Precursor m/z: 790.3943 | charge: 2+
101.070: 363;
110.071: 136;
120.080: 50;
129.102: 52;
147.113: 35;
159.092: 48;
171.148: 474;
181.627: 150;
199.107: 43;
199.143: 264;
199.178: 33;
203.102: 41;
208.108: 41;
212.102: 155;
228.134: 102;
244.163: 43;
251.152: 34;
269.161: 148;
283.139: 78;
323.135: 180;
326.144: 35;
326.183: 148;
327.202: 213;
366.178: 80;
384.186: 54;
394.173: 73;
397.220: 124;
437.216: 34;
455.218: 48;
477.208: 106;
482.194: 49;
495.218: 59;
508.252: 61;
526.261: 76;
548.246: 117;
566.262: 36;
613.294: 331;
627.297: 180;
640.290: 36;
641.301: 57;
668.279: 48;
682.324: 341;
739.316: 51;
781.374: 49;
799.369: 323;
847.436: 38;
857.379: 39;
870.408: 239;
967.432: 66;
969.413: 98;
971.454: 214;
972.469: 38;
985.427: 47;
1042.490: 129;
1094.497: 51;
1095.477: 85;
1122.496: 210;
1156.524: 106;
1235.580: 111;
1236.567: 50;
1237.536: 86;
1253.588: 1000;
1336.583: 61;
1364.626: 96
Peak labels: y2 +HI = 269.161, y3 +G = 326.183, y4 +A = 397.220, y5 +E = 526.261, y6 +S = 613.294, y7 +W = 799.369, y8 +A = 870.408, y9 +T = 971.454, y10 +A = 1042.490, y11 +N = 1156.524, y12 +P = 1253.588, y12++ = 627.297, b2 +VV = 199.143, b3 +Q = 327.202, y2-H2O = 251.152, y5-H2O = 508.252, y12-H2O = 1235.580, y12-NH3 = 1236.567, y13-NH3 = 1364.626, y13-H2O++ = 682.324, a2 = 171.148, internal PN = 212.102, internal VQ = 228.134, internal PNA = 283.139, internal PNAT = 384.186, internal PNATAW = 641.301, imm Q = 101.070, imm H = 110.071, imm W = 159.092
Top hit: VVQPNATAWSEAGHI
ID confidence: confident
Next best: none close
Mods: none; Calculated mass: 1578.7791 Da; Matched intensity: 71%; Protein: Beta-galactosidase (lacZ, P00722); Location: 701-715; Measured neutral mass: 1578.774 Da; Peptide ends: one end was not made by the enzyme; Residues the ladder does not order: H14-I15

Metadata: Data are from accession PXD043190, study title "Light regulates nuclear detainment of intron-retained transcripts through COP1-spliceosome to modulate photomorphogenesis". In terms of species, the sample is from Arabidopsis thaliana. Sample conditions: genotype: DCS3 overexpression (HA tag); treatment: immunoprecipitation bait DCS3 (HA tag). Protease: trypsin. Tandem mass spectra were obtained on Orbitrap Fusion by means of HCD fragmentation.